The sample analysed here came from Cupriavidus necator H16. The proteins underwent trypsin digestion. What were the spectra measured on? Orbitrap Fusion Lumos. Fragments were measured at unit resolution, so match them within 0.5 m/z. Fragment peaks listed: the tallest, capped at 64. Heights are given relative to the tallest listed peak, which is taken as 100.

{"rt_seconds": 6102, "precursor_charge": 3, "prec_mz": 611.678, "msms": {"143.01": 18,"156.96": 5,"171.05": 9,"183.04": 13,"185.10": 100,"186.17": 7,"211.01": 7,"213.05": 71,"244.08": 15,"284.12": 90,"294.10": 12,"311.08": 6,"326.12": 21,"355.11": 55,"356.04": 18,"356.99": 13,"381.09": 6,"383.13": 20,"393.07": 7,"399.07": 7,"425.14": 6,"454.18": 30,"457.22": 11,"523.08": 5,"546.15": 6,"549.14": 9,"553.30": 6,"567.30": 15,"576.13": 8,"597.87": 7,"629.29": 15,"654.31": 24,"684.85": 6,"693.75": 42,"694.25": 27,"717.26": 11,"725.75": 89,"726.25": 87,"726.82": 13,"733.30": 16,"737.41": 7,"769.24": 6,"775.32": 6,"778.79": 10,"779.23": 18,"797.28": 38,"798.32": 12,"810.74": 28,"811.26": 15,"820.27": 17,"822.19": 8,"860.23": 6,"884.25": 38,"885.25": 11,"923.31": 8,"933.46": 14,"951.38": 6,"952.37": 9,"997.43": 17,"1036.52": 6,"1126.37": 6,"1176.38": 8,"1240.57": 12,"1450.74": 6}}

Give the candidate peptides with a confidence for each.
LVAVPLDKLSPATAYM[Oxidation]K, 0.99

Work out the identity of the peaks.
294.10 y2, 457.22 y3, 629.29 y5, 797.28 y7, 399.07 y7(2+), 884.25 y8, 997.43 y9, 1240.57 y11, 1450.74 y13, 725.75 y13(2+), 775.32 y14(2+), 810.74 y15(2+), 213.05 b2, 284.12 b3, 383.13 b4, 1036.52 b10, 567.30 b11(2+), 779.23 y7-18, 185.10 a2, 355.11 b7(2+) or a4, 717.26 y13-17(2+) or y13-18(2+), 798.32 y7+i, 885.25 y8+i

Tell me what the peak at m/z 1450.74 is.
The signal at m/z 1450.74 corresponds to y13, namely the last 13 residues (PLDKLSPATAYMK), charge 1+.

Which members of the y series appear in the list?
y2, y3, y5, y7, y8, y9, y11, y13, y14 and y15.

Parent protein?
Inorganic pyrophosphatase (ppa, Q0KDM7), residues 106 to 122.

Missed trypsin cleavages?
1 skipped, after K8.